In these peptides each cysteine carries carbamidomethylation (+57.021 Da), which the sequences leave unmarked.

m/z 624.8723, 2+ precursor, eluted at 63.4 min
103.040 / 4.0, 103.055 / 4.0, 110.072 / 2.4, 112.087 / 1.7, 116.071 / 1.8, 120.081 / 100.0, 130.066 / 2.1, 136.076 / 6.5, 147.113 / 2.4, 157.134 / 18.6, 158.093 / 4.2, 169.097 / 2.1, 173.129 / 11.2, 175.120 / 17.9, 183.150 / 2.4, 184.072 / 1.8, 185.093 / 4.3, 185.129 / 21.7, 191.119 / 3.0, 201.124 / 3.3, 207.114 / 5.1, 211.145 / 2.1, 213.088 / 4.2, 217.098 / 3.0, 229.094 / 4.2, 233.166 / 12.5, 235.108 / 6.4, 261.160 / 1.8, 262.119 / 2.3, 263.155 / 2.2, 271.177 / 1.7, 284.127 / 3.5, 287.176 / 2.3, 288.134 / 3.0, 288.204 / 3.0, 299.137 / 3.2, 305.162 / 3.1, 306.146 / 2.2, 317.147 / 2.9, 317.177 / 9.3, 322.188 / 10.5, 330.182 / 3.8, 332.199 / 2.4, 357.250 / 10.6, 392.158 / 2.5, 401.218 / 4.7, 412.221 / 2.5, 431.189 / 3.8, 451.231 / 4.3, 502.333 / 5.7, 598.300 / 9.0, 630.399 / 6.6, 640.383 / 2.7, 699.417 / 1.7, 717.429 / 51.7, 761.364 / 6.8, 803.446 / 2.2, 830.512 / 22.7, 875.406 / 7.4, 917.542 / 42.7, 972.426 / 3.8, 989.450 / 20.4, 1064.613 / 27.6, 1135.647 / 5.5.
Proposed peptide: LAFSISQTLLR
Probability correct: 99%
PTMs: none; Formula: C57H97N15O16; Theoretical neutral mass: 1247.7238 Da; Error: +5.0 ppm; Explained intensity: 69%; Protein match: DUF5723 domain-containing protein (HMPREF9195_00197, A0AA87TFG8); Neutral mass: 1247.730 Da; Order taken from the database: T8-L9
Ion assignments: 112.09 [R-NH3 immonium], 120.08 [F immonium], 157.13 [a(2)+], 158.09 [y(1)-NH3+], 173.13 [int. SI-CO], 175.12 [y(1)+], 185.13 [b(2)+], 201.12 [int. SI], 207.11 [int. FS-CO], 217.10 [int. FS-H2O], 235.11 [int. FS], 271.18 [y(2)-NH3+], 288.13 [int. AFS-H2O], 288.20 [y(2)+], 299.14 [int. SQT-H2O], 306.15 [int. AFS], 317.15 [int. SQT], 332.20 [b(3)+], 401.22 [b(4)-H2O+], 502.33 [y(4)+], 630.40 [y(5)+], 699.42 [y(6)-H2O+], 717.43 [y(6)+], 830.51 [y(7)+], 917.54 [y(8)+], 1064.61 [y(9)+], 1135.65 [y(10)+]
Likely interfering peptide: LFNNYFEFR (2+, m/z 625.31): 261.16 [b(2)+], 322.19 [y(2)+], 451.23 [y(3)+], 598.30 [y(4)+], 761.36 [y(5)+], 875.41 [y(6)+], 989.45 [y(7)+]

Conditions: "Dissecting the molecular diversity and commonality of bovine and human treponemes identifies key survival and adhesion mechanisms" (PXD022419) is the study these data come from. The sample: material: cell pellet. The proteins underwent trypsin digestion. Instrument = Q Exactive.